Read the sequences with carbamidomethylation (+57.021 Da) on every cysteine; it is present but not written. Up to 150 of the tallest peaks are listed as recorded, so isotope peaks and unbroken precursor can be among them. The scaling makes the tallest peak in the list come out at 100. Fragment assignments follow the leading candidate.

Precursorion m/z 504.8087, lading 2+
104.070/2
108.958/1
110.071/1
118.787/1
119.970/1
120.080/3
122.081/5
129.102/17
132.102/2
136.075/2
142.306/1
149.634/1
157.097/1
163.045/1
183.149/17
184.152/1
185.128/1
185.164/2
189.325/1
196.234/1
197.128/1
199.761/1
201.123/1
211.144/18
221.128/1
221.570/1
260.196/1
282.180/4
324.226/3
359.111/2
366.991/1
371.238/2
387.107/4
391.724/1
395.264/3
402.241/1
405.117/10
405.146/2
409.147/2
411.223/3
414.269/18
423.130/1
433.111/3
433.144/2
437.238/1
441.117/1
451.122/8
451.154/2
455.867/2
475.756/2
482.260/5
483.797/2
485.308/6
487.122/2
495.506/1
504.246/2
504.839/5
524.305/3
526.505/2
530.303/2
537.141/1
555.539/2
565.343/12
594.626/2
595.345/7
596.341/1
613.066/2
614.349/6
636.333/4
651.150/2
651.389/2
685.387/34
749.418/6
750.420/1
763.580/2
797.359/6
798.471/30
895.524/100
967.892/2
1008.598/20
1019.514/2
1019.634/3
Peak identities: 895.524: y9, 685.387: y7, 798.471: y8, 414.269: y4, 211.144: b2, 183.149: a2, 595.345: b6, 614.349: y6, 485.308: y5, 749.418: b8, 482.260: int. PIAEA, 282.180: int. PIA, 524.305: b5, 395.264: b4, 324.226: b3, 411.223: int. PIAE, 132.102: y1, 185.128: int. IA, 260.196: y2, 596.341: y6-H2O, 750.420: b8 13C, 184.152: a2 13C
Assignment: LPIAEAPGKL
Probability: 0.99
Mods: none | Cleavages seen: 8 of 9 | Organism: Homo sapiens | Precursor neutral mass: 1007.603 Da | Residues whose order the peaks leave open: P7-G8

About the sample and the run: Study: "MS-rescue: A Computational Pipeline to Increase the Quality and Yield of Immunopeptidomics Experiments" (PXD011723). organism=Homo sapiens. The peptides were analyzed without enzymatic digestion. The instrument was Orbitrap Fusion Lumos.